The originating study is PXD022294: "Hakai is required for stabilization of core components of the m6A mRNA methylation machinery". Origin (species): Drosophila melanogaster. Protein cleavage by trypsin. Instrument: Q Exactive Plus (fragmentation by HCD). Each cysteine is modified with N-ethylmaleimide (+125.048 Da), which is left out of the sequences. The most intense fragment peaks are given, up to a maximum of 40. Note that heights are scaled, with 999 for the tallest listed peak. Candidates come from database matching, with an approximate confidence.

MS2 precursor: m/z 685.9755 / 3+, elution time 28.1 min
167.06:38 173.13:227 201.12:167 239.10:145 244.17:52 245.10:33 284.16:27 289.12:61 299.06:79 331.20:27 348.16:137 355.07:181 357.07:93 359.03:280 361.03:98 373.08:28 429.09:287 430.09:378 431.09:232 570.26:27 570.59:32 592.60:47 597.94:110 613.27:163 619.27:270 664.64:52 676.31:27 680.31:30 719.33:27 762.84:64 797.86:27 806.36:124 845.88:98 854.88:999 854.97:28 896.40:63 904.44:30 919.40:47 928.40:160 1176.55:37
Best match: SIM[Oxidation]PSSSSSGSGASNDKESPK (fairly high, 90%)
Mods: oxidation on M3
Monoisotopic mass: 2054.9062 Da
Error: -0.8 ppm
Matched intensity: 53%
Bond coverage: 9 of 20
Taxon: Drosophila melanogaster
Order taken from the database: S1-I2, G10-A13, S14-E18, P20-K21
Explained peaks:
| m/z | ion |
|---|---|
| 244.17 | y2 |
| 331.20 | y3 |
| 904.44 | y8 |
| 1176.55 | y12 |
| 719.33 | y15 2+ |
| 762.84 | y16 2+ |
| 806.36 | y17 2+ |
| 854.88 | y18 2+ |
| 570.26 | y18 3+ |
| 928.40 | y19 2+ |
| 201.12 | b2 |
| 348.16 | b3 |
| 619.27 | b6 |
| 845.88 | y18-H2O 2+ |
| 896.40 | y19-CH4SO 2+ |
| 284.16 | b3-CH4SO |
| 173.13 | a2 |
| 664.64 | precursor-CH4SO 3+ |
| 680.31 | precursor-NH3 3+ |
| 245.10 | internal-M[Oxidation]P |
| 570.59 | y18 3+ isotope |